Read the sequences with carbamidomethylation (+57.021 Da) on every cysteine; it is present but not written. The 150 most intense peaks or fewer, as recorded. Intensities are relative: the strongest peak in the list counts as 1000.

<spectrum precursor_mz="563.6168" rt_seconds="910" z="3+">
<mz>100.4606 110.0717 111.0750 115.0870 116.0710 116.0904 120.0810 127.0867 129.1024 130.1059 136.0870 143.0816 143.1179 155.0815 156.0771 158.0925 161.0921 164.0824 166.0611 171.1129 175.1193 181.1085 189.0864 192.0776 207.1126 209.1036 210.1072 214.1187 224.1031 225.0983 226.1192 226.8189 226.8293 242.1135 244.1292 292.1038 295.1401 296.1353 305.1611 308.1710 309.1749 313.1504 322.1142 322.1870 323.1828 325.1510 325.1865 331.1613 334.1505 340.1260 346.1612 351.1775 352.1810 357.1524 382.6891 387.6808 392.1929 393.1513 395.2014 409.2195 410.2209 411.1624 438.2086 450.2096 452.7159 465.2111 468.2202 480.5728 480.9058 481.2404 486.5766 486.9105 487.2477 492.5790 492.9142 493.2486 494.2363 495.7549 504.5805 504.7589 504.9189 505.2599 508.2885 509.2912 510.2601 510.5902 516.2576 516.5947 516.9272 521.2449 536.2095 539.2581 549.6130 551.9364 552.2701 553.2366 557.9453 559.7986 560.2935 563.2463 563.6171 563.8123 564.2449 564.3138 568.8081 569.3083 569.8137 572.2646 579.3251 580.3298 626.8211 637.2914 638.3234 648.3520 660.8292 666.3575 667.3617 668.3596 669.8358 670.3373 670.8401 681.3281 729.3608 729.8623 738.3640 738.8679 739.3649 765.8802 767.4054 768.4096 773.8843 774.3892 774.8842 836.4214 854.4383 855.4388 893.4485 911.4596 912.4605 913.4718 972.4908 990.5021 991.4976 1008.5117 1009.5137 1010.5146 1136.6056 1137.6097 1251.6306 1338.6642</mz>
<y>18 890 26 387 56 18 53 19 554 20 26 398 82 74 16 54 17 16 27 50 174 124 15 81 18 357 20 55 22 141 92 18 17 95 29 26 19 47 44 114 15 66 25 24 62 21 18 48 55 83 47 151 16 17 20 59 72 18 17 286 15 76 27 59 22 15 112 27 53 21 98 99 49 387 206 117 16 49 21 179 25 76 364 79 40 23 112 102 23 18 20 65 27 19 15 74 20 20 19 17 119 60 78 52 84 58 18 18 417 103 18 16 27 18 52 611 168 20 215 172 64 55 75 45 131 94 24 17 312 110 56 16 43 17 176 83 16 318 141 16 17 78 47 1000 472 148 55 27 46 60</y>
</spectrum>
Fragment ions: 175.1193 -> y1, 322.1870 -> y2, 409.2195 -> y3, 508.2885 -> y4, 579.3251 -> y5, 666.3575 -> y6, 767.4054 -> y7, 854.4383 -> y8, 911.4596 -> y9, 1008.5117 -> y10, 504.7589 -> y10++, 1136.6056 -> y11, 568.8081 -> y11++, 1251.6306 -> y12, 1338.6642 -> y13, 669.8358 -> y13++, 738.3640 -> y14++, 492.5790 -> y14+++, 773.8843 -> y15++, 516.2576 -> y15+++, 143.0816 -> b1, 214.1187 -> b2, 351.1775 -> b3, 438.2086 -> b4, 553.2366 -> b5, 681.3281 -> b6, 158.0925 -> y1-NH3, 305.1611 -> y2-NH3, 392.1929 -> y3-NH3, 648.3520 -> y6-H2O, 836.4214 -> y8-H2O, 893.4485 -> y9-H2O, 990.5021 -> y10-H2O, 495.7549 -> y10-H2O++, 559.7986 -> y11-H2O++, 560.2935 -> y11-NH3++, 660.8292 -> y13-H2O++, 729.3608 -> y14-H2O++, 452.7159 -> b9-H2O++, 115.0870 -> a1, 323.1828 -> a3, 557.9453 -> precursor-NH3+++, 563.6171 -> precursor+++, 127.0867 -> int(PG-CO), 143.1179 -> int(AV-CO), 155.0815 -> int(PG), 161.0921 -> int(ST-CO), 171.1129 -> int(AV), 181.1085 -> int(AH-CO), 189.0864 -> int(ST), 209.1036 -> int(AH), 224.1031 -> int(PGS-H2O), 225.0983 -> int(HS), 242.1135 -> int(PGS), 244.1292 -> int(DK), 296.1353 -> int(AHS), 313.1504 -> int(SDK-H2O), 322.1142 -> int(HSD-H2O), 331.1613 -> int(SDK), 340.1260 -> int(HSD), 411.1624 -> int(AHSD), 468.2202 -> int(HSDK), 110.0717 -> Imm-H, 120.0810 -> Imm-F, 111.0750 -> Imm-H 13C, 116.0904 -> a1 13C, 210.1072 -> int(AH) 13C, 352.1810 -> b3 13C, 410.2209 -> y3 13C, 492.9142 -> y14+++ 13C, 493.2486 -> y14+++ 13C2, 505.2599 -> y10++ 13C, 509.2912 -> y4 13C, 516.5947 -> y15+++ 13C, 516.9272 -> y15+++ 13C2, 569.3083 -> y11++ 13C, 569.8137 -> y11++ 13C2, 580.3298 -> y5 13C, 667.3617 -> y6 13C, 668.3596 -> y6 13C2, 670.3373 -> y13++ 13C, 670.8401 -> y13++ 13C2, 729.8623 -> y14-H2O++ 13C, 738.8679 -> y14++ 13C, 739.3649 -> y14++ 13C2, 768.4096 -> y7 13C, 774.3892 -> y15++ 13C, 855.4388 -> y8 13C, 912.4605 -> y9 13C, 913.4718 -> y9 13C2, 991.4976 -> y10-H2O 13C, 1009.5137 -> y10 13C, 1010.5146 -> y10 13C2, 1137.6097 -> y11 13C
Candidate: (carb)-VAHSDKPGSTSAVSFR
Probability correct: 90%
Mods: carbamylation on the N-terminus | Elemental formula: C71H113N23O25 | Precursor error: +0.5 ppm | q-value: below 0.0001 | Protein match: Vesicle-associated membrane protein-associated protein A (Vapa, Q9WV55) | Protein positions: 206-221

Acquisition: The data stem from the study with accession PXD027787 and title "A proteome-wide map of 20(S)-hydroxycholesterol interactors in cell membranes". Sample origin: Mus musculus. The sample: strain: NIH3T3; material: cell lysate; extract: biotinylated 20(S)-hydroxycholesterol probe pulldown. The protease here was trypsin. Dissociation method: HCD.